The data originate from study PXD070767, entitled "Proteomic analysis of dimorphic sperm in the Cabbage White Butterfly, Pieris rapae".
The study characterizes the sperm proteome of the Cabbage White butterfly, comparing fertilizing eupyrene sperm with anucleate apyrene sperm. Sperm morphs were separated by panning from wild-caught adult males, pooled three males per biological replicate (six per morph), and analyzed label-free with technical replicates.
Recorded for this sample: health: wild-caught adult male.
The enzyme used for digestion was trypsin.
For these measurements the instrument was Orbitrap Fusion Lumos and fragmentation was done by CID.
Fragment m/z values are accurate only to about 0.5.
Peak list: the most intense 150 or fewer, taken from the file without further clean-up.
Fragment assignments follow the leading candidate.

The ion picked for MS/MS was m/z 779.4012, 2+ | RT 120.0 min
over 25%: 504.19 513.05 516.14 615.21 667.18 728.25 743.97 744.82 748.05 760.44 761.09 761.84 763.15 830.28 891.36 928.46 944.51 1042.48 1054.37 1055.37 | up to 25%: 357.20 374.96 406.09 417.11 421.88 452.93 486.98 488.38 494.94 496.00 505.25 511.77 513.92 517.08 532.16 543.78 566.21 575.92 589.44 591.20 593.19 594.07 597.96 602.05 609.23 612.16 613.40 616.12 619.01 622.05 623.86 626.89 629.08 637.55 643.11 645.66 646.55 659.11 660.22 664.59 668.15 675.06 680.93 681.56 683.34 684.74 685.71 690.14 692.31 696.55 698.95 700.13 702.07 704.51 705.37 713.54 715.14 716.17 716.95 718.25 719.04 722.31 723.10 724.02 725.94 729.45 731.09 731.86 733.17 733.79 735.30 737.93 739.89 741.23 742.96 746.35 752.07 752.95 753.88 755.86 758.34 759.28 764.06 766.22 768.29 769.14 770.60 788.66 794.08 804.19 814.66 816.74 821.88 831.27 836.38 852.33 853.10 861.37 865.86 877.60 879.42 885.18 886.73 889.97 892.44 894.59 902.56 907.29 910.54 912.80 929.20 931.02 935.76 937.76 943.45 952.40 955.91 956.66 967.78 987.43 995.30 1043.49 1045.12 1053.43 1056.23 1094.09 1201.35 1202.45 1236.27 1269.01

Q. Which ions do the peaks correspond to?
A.
357.20  y3 +PIK
504.19  y4 +F
667.18  y5 +Y
830.28  y6 +Y
943.45  y7 +L
1042.48  y8 +V
417.11  b3 +(ac)-MEN
516.14  b4 +V
615.21  b5 +V
728.25  b6 +L
891.36  b7 +Y
1054.37  b8 +Y
1201.35  b9 +F
505.25  y4 isotope
517.08  b4 isotope
616.12  b5 isotope
668.15  y5 isotope
831.27  y6 isotope
892.44  b7 isotope
1043.49  y8 isotope
1055.37  b8 isotope
1202.45  b9 isotope

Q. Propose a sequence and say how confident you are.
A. (ac)-MENVVLYYFPIK, probability 0.99

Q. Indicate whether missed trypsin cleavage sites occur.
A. No.

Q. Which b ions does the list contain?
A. b3, b4, b5, b6, b7, b8 and b9.